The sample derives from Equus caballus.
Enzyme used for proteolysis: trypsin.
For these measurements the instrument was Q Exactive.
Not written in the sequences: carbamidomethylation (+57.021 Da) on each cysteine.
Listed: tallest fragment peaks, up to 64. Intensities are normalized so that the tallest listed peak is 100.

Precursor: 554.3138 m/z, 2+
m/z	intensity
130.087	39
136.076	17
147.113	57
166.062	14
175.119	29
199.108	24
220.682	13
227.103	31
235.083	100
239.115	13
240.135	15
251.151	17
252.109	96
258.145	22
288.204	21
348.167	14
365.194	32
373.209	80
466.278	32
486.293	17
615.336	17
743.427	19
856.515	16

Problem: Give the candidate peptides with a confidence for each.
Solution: NHLKELPEK
Confidence: 99%

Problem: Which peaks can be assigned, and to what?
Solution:
ion	m/z
y1-NH3	130.087
y1	147.113
internal-PE-CO	199.108
internal-PE	227.103
b2-NH3	235.083
internal-HL	251.151
b2	252.109
y2-H2O	258.145
b3-NH3	348.167
b3	365.194
y3	373.209
y4	486.293
y5	615.336
y6	743.427
y7	856.515

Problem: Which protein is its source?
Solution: Decorin (DCN, O46542), residues 140 to 148.

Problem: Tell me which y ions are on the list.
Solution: y1, y3, y4, y5, y6 and y7.

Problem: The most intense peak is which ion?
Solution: What appears at m/z 235.083 is b2-NH3, namely the first 2 residues (NH), charge 1+ after loss of ammonia.

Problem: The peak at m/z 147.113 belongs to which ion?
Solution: The m/z 147.113 peak is y1, meaning the last residue (K), charge 1+.